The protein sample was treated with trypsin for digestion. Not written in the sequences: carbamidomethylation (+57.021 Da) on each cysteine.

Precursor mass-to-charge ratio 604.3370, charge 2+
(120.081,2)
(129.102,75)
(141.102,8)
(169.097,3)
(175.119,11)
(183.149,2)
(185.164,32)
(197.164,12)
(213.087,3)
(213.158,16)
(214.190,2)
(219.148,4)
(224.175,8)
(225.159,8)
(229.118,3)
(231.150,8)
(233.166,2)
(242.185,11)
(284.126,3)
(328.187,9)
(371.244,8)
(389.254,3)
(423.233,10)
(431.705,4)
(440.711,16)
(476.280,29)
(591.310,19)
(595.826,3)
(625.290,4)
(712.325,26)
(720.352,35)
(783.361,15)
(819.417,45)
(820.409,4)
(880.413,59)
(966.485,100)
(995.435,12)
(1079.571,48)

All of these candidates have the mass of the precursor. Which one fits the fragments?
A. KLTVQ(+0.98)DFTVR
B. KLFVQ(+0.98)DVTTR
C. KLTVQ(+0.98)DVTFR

The answer is B. b and y ions matched: 4 for A, 9 for B and 5 for C.

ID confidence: 0.99
Marked peaks: 120.08 -> imm. F, 175.12 -> y1, 214.19 -> a2, 224.18 -> b2-H2O, 225.16 -> b2-NH3, 229.12 -> VQ(+0.98) internal, 242.19 -> b2, 371.24 -> b3-H2O, 389.25 -> b3, 476.28 -> y4, 591.31 -> y5, 595.83 -> precursor-NH3²⁺, 720.35 -> y6, 819.42 -> y7, 966.49 -> y8, 1079.57 -> y9